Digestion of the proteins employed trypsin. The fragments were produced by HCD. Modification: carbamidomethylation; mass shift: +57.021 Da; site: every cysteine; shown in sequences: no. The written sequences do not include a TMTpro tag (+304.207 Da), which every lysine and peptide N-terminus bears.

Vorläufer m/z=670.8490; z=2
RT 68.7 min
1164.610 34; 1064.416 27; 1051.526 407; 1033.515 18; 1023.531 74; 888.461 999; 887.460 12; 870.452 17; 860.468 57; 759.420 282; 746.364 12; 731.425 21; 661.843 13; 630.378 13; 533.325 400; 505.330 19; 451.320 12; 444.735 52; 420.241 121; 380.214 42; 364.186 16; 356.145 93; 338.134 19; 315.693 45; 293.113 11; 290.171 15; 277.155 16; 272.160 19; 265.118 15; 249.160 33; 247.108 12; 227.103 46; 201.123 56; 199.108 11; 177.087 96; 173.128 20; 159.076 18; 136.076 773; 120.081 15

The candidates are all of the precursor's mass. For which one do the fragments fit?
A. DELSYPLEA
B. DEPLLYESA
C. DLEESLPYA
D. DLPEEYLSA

Chosen: D (DLPEEYLSA). Matching the b and y ions to the spectrum gives 1 for A, 4 for B, 2 for C and 9 for D.

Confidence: almost certain, 99%
What each peak is: 177.087 y2+; 290.171 y3+; 420.241 b1+; 533.325 b2+; 630.378 b3+; 759.420 b4+; 888.461 b5+; 1051.526 b6+; 1164.610 b7+; 159.076 y2-H2O+; 272.160 y3-H2O+; 870.452 b5-H2O+; 1033.515 b6-H2O+; 505.330 a2+; 731.425 a4+; 860.468 a5+; 1023.531 a6+; 661.843 prec-H2O++; 173.128 internal LS-CO; 199.108 internal PE-CO; 201.123 internal LS; 227.103 internal PE; 249.160 internal YL-CO; 265.118 internal EY-CO; 277.155 internal YL; 293.113 internal EY; 338.134 internal PEE-H2O; 356.145 internal PEE; 364.186 internal YLS; 136.076 Imm-Y